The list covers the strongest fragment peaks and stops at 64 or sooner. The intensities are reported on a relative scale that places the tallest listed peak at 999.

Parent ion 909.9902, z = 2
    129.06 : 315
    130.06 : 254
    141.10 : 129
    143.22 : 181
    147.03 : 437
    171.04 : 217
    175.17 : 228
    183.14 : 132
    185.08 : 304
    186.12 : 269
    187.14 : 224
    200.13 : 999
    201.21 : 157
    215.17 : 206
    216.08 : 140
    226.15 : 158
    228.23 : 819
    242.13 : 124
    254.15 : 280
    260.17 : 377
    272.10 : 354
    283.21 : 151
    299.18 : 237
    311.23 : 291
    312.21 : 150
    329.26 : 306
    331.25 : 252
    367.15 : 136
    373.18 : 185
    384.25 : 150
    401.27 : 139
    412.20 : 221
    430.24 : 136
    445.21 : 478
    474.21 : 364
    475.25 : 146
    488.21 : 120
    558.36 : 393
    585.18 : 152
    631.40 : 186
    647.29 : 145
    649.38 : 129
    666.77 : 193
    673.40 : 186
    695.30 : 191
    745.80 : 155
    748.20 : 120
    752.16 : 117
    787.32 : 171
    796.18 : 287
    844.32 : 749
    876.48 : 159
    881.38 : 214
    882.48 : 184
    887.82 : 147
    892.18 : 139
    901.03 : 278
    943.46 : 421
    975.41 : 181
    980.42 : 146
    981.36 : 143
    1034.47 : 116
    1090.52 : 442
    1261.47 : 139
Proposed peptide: NLTTGGK[Carbamidomethyl]FVGNDINALK
Match probability: 0.70
Fragment ions: 129.06 is y1-H2O | 147.03 is y1 | 200.13 is a2 | 228.23 is b2 | 242.13 is y2-H2O | 260.17 is y2 | 311.23 is b3-H2O | 329.26 is b3 | 331.25 is y3 | 412.20 is b4-H2O | 430.24 is b4 | 445.21 is y4 | 488.21 is b9^2 | 558.36 is y5 | 631.40 is b12^2 | 666.77 is y12^2 | 673.40 is y6 | 695.30 is y13^2 | 745.80 is y14^2 | 787.32 is y7 | 844.32 is y8 | 876.48 is b8 | 901.03 is precursor-H2O^2 | 943.46 is y9 | 975.41 is b9 | 1090.52 is y10 | 1261.47 is b12

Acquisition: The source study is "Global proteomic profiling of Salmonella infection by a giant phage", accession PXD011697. The material is from Salmonella phage SPN3US. Recorded for this sample: material: cells; medium: M9CA medium with glucose. Digested with trypsin. Instrument of acquisition: Orbitrap Fusion Lumos. Fragment tolerance: 0.5 m/z.